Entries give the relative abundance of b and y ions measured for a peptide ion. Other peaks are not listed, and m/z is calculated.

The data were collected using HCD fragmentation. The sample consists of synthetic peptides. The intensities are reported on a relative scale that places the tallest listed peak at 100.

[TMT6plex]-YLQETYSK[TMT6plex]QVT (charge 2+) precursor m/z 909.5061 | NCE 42
1425.779: 6% y(10)
1312.695: 3% y(9)
1184.636: 6% y(8)
1114.562: 12% b(7)
1055.593: 8% y(7)
1027.530: 15% b(6)
954.546: 10% y(6)
864.466: 35% b(5)
800.443: 9% b(9)²⁺
791.482: 14% y(5)
763.419: 47% b(4)
736.414: 21% b(8)²⁺
704.450: 9% y(4)
634.376: 50% b(3)
506.318: 48% b(2)
393.234: 100% b(1)

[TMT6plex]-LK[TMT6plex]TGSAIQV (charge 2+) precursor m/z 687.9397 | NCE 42
1129.734: 4% b(7)
1032.625: 2% y(8)
1016.650: 19% b(6)
945.613: 17% b(5)
801.560: 2% b(3)
700.512: 7% b(2)
629.400: 11% b(8)²⁺
565.371: 23% b(7)²⁺
508.829: 93% b(6)²⁺
473.310: 100% b(5)²⁺
429.794: 15% b(4)²⁺
343.254: 13% b(1)
246.145: 5% y(2)
118.086: 6% y(1)

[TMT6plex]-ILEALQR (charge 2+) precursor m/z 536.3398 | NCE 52
729.425: 4% y(6)
656.418: 19% b(4)
616.341: 3% y(5)
585.381: 82% b(3)
487.299: 18% y(4)
456.338: 47% b(2)
416.262: 4% y(3)
343.254: 81% b(1)
303.178: 13% y(2)
175.119: 100% y(1)

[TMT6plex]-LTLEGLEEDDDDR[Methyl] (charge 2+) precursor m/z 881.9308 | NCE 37
1574.727: 5% b(12)
1459.700: 7% b(11)
1420.607: 14% y(12)
1344.673: 4% b(10)
1319.560: 6% y(11)
1229.646: 7% b(9)
1206.476: 8% y(10)
1114.619: 5% b(8)
1077.433: 18% y(9)
985.577: 9% b(7)
907.328: 3% y(7)
856.534: 10% b(6)
778.285: 6% y(6)
743.450: 22% b(5)
686.429: 25% b(4)
649.242: 6% y(5)
557.386: 17% b(3)
534.215: 25% y(4)
444.302: 32% b(2)
419.188: 34% y(3)
343.254: 39% b(1)
304.162: 100% y(2)
189.135: 88% y(1)

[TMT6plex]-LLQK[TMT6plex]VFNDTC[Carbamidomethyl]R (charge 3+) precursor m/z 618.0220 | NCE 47
941.655: 7% b(4)
911.404: 7% y(7)
812.336: 13% y(6)
708.934: 3% b(8)²⁺
665.267: 9% y(5)
651.421: 2% b(7)²⁺
594.399: 4% b(6)²⁺
551.224: 9% y(4)
520.865: 20% b(5)²⁺
471.331: 100% b(4)²⁺
436.197: 98% y(3)
343.254: 2% b(1)
335.150: 20% y(2)
175.119: 89% y(1)

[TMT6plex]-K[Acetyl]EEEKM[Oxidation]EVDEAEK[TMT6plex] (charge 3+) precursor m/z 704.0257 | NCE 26
1195.571: 1% y(8)
1048.536: 3% y(7)
919.493: 11% y(6)
915.498: 3% b(5)
867.901: 3% b(12)²⁺
820.425: 37% y(5)
803.379: 6% b(11)²⁺
767.861: 8% b(10)²⁺
705.398: 16% y(4)
703.340: 100% b(9)²⁺
645.826: 20% b(8)²⁺
598.289: 2% y(8)²⁺
596.292: 20% b(7)²⁺
576.355: 20% y(3)
531.771: 8% b(6)²⁺
505.318: 19% y(2)
458.253: 6% b(5)²⁺
376.276: 17% y(1)

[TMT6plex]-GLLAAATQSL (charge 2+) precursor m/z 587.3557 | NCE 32
955.577: 14% b(8)
827.519: 41% b(7)
726.471: 100% b(6)
655.434: 96% b(5)
584.397: 72% b(4)
513.360: 18% b(3)
400.276: 7% b(2)
347.193: 8% y(3)
219.134: 29% y(2)
132.102: 13% y(1)

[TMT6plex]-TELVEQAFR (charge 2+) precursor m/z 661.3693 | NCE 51
862.478: 2% y(7)
801.456: 9% b(5)
749.394: 1% y(6)
672.413: 23% b(4)
650.326: 2% y(5)
573.345: 66% b(3)
521.283: 8% y(4)
460.260: 100% b(2)
393.224: 5% y(3)
331.218: 23% b(1)
322.187: 7% y(2)
175.119: 49% y(1)

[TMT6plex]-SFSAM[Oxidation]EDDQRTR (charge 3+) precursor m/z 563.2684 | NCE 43
790.380: 1% y(6)
675.353: 3% y(5)
622.340: 23% b(4)
560.326: 5% y(4)
551.303: 25% b(3)
464.271: 14% b(2)
460.215: 4% y(7)²⁺
395.694: 9% y(6)²⁺
338.180: 29% y(5)²⁺
317.202: 12% b(1)
280.667: 100% y(4)²⁺
276.167: 12% y(2)
216.638: 2% y(3)²⁺
175.119: 18% y(1)

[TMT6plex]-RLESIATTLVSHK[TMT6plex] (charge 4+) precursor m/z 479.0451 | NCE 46
1101.646: 6% b(8)
1000.599: 6% b(7)
899.551: 13% b(6)
828.514: 12% b(5)
715.430: 9% b(4)
628.398: 6% b(3)
600.367: 35% y(3)
551.327: 16% b(8)²⁺
543.329: 3% y(8)²⁺
513.335: 29% y(2)
507.811: 2% y(7)²⁺
500.803: 30% b(7)²⁺
499.355: 1% b(2)
450.279: 56% b(6)²⁺
414.761: 34% b(5)²⁺
406.763: 1% y(5)²⁺
386.271: 7% b(1)
376.276: 100% y(1)
358.219: 35% b(4)²⁺
350.221: 2% y(4)²⁺
314.703: 15% b(3)²⁺
300.687: 7% y(3)²⁺
257.171: 34% y(2)²⁺
193.639: 4% b(1)²⁺

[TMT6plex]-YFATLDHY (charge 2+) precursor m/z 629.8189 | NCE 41
940.498: 65% b(6)
825.471: 12% b(5)
719.336: 1% y(6)
712.387: 85% b(4)
648.299: 2% y(5)
611.339: 100% b(3)
547.251: 2% y(4)
540.302: 91% b(2)
539.282: 5% b(7)²⁺
434.167: 7% y(3)
393.234: 84% b(1)
319.140: 38% y(2)
182.081: 3% y(1)

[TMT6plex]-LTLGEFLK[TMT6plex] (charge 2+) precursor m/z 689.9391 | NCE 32
1036.624: 86% y(7)
1003.603: 27% b(7)
935.576: 35% y(6)
890.518: 28% b(6)
822.492: 74% y(5)
765.471: 20% y(4)
743.450: 44% b(5)
636.428: 55% y(3)
614.407: 16% b(4)
557.386: 62% b(3)
489.360: 37% y(2)
444.302: 69% b(2)
376.276: 78% y(1)
343.254: 100% b(1)

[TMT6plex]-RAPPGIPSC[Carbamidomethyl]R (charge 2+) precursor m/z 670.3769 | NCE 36
954.483: 89% y(9)
883.445: 100% y(8)
821.519: 33% b(6)
786.393: 16% y(7)
708.435: 12% b(5)
689.340: 6% y(6)
519.234: 25% y(4)
503.306: 4% b(8)²⁺
459.790: 7% b(7)²⁺
457.308: 34% b(2)
442.226: 5% y(8)²⁺
411.263: 8% b(6)²⁺
386.271: 81% b(1)
335.150: 7% y(2)
175.119: 63% y(1)